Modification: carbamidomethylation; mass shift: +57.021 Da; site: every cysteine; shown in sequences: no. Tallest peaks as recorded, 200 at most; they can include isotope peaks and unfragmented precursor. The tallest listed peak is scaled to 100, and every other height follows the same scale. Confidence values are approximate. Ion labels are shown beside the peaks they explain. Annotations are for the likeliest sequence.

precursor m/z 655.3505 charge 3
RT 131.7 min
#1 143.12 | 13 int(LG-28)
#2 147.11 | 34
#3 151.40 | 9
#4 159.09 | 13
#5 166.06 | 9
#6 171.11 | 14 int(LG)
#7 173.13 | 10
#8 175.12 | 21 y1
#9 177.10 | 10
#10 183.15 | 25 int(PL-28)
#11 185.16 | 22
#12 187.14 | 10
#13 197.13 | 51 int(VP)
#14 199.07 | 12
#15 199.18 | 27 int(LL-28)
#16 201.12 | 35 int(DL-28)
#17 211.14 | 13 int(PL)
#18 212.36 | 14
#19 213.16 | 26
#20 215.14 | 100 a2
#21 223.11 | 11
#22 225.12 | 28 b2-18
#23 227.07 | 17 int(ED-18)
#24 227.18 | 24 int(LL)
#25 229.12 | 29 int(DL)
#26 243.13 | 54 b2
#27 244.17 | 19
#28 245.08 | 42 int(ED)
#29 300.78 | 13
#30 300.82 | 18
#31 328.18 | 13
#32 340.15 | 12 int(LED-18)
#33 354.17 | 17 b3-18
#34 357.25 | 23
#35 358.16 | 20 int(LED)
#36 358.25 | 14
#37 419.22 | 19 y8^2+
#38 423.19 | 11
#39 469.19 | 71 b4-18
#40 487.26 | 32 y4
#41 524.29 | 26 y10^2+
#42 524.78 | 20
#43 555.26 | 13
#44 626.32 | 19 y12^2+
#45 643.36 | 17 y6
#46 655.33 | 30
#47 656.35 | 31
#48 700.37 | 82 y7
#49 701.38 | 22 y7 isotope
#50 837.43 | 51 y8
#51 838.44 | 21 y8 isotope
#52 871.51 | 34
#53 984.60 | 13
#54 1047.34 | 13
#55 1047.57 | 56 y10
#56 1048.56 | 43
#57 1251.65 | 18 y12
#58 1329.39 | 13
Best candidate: ELEDLLGFPLHGGVPNTR - good, 90%
Modified residues: none; Calculated monoisotopic mass: 1963.0163 Da; Error: +6.8 ppm; Bond coverage: 8 of 17; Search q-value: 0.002; Observed mass: 1963.030 Da

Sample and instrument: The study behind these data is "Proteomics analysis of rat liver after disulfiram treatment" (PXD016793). The material is from Rattus norvegicus. Sample conditions: strain: Sprague-Dawley; material: liver; treatment: none (standard diet alone); dose: 0 mg/kg body weight; medium: standard diet; time: 12 weeks. Proteins were proteolysed with trypsin. For these measurements the instrument was Q Exactive and fragmentation was done by HCD.